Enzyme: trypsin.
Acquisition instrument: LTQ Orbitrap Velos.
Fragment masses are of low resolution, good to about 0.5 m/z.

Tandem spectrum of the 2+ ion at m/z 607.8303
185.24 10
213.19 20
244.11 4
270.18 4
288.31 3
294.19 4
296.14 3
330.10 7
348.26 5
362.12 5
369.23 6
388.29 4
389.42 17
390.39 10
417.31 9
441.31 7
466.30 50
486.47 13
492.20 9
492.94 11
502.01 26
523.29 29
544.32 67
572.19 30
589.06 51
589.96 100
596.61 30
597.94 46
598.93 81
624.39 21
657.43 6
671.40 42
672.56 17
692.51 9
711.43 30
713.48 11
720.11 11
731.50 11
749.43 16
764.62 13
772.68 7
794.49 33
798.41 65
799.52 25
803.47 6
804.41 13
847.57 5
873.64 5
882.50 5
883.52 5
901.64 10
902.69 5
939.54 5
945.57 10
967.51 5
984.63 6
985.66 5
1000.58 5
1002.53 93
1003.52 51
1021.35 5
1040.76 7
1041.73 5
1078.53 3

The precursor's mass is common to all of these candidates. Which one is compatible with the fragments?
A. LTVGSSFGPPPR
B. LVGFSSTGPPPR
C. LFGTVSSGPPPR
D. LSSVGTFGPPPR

Candidate B: LVGFSSTGPPPR. Totals of matched b and y ions: 8 for A, 15 for B, 6 for C and 7 for D.

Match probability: 99%
Assigned peaks: 369.23 [y3 +PPR], 466.30 [y4 +P], 523.29 [y5 +G], 624.39 [y6 +T], 711.43 [y7 +S], 798.41 [y8 +S], 945.57 [y9 +F], 1002.53 [y10 +G], 502.01 [y10^2], 213.19 [b2 +LV], 270.18 [b3 +G], 417.31 [b4 +F], 692.51 [b7 +SST], 749.43 [b8 +G], 984.63 [y10-H2O], 492.94 [y10-H2O^2], 185.24 [a2], 598.93 [p-H2O^2], 799.52 [y8 13C], 985.66 [y10-H2O 13C], 1003.52 [y10 13C]